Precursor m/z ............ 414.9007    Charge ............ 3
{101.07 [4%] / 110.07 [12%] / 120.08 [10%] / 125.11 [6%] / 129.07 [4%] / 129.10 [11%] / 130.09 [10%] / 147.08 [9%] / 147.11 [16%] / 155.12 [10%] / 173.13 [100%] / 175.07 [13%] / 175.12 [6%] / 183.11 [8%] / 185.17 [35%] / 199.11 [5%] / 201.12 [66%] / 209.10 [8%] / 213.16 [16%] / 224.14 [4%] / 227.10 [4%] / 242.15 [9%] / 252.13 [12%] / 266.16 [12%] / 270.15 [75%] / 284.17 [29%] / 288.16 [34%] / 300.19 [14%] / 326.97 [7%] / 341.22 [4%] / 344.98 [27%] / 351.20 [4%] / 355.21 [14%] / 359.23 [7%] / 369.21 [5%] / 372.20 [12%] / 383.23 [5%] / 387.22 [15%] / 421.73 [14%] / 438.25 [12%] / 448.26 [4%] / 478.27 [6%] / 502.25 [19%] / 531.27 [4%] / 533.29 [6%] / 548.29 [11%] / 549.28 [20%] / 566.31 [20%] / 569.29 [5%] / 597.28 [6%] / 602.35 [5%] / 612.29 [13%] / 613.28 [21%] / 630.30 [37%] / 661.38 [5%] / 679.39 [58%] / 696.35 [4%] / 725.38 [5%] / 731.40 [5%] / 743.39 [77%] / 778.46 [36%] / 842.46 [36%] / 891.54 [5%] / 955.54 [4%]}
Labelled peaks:
  147.11 y1 +K
  284.17 y2 +H
  355.21 y3 +A
  502.25 y4 +M(ox)
  630.30 y5 +Q
  743.39 y6 +I
  372.20 y6++
  842.46 y7 +V
  421.73 y7++
  955.54 y8 +L
  478.27 y8++
  201.12 b2 +LS
  288.16 b3 +S
  129.10 y1-H2O
  130.09 y1-NH3
  266.16 y2-H2O
  438.25 y4-CH4SO
  566.31 y5-CH4SO
  613.28 y5-NH3
  679.39 y6-CH4SO
  778.46 y7-CH4SO
  891.54 y8-CH4SO
  183.11 b2-H2O
  270.15 b3-H2O
  383.23 b4-H2O
  173.13 a2
  147.08 internal SS-CO
  175.07 internal SS
  185.17 internal LV-CO
  209.10 internal AH
  213.16 internal LV
  242.15 internal IQ
  300.19 internal SLV
  341.22 internal VIQ
  387.22 internal SSLV
  101.07 imm(Q)
  110.07 imm(H)
Putative IDs:
  LSSLVIQM(ox)AHK [very strong, 99%]
Modified residues: oxidation on M8 | Elemental formula: C54H95N15O16S | Precursor mass error: +0.1 ppm | Explained intensity: 81% | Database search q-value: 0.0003 | Protein match: A-kinase anchor protein 4 (AKAP4, Q5JQC9) | Protein positions: 224-234 | Protein's organism: Homo sapiens | Neutral mass: 1241.680 Da

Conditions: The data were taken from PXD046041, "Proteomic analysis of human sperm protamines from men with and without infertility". Derived from Homo sapiens. Recorded for this sample: material: sperm; extract: acid-extracted protamines, gel bands of protamine 1 and 2. enzyme=trypsin. Spectra were acquired on Orbitrap Fusion Lumos.